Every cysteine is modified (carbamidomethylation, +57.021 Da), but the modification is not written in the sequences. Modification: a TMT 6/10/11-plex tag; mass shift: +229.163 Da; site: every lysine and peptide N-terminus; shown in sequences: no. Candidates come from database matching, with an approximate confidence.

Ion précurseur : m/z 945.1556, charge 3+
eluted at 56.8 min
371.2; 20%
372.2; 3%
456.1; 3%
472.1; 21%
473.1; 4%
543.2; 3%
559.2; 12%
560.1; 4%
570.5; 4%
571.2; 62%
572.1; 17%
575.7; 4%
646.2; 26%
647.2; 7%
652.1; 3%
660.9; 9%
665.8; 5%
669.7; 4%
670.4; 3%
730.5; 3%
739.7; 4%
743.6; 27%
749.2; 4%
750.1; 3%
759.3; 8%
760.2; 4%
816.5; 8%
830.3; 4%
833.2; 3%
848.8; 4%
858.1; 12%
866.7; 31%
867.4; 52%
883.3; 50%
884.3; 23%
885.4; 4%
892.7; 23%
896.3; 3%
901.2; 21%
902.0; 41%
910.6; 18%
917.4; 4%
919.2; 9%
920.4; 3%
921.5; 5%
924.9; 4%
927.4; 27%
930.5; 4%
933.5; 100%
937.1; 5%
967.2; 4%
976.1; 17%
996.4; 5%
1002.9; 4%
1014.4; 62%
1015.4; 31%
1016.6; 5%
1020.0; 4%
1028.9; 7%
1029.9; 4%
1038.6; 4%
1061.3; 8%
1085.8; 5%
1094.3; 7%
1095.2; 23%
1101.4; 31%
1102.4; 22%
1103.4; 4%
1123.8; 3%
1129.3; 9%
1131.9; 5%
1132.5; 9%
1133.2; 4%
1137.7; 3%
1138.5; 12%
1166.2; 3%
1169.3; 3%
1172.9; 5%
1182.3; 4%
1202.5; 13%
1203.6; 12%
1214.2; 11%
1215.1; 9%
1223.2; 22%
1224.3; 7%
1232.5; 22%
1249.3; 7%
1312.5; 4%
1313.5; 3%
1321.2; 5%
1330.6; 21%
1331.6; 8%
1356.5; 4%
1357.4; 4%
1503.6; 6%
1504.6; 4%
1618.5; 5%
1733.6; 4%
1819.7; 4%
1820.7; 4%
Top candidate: NQVPSQPSTSTFQTSPSALSSTPVR, very high, 99%
Modifications: only the fixed ones
Theoretical neutral mass: 2832.4457 Da
Precursor mass error: -0.2 ppm
Matched intensity: 57%
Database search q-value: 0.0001
Stretches of unproven order: N1-V3, P4-Q6, S8-T9, S10-F12, S21-T22, P23-R25
Annotated peaks:
371.2,y3
372.2,y3 isotope
472.1,y4 or b2
543.2,a3
559.2,y5
560.1,y5 isotope
571.2,b3
572.1,b3 isotope
646.2,y6
647.2,y6 isotope
665.8,y13++
759.3,y7
760.2,y7 isotope
816.5,b13++
830.3,y8
833.2,y16++
867.4,b14++
883.3,b6
884.3,b6 isotope
910.6,b15++
917.4,y9
927.4,y18++
976.1,y19++
996.4,y10-H2O
1014.4,y10
1015.4,y10 isotope
1028.9,b18-H2O++
1101.4,y11
1102.4,y11 isotope
1132.5,y22++
1138.5,b20++
1202.5,y12
1203.6,y12 isotope
1223.2,b22-H2O++
1232.5,b22++
1330.6,y13
1331.6,y13 isotope
1503.6,b12
1504.6,b12 isotope
1819.7,b15
1820.7,b15 isotope

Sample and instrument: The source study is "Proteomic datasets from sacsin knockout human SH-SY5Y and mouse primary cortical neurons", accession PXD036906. Species: Mus musculus. Cleavage enzyme: trypsin. Ion dissociation was performed by CID. MS2 resolution: low (0.5 m/z tolerance).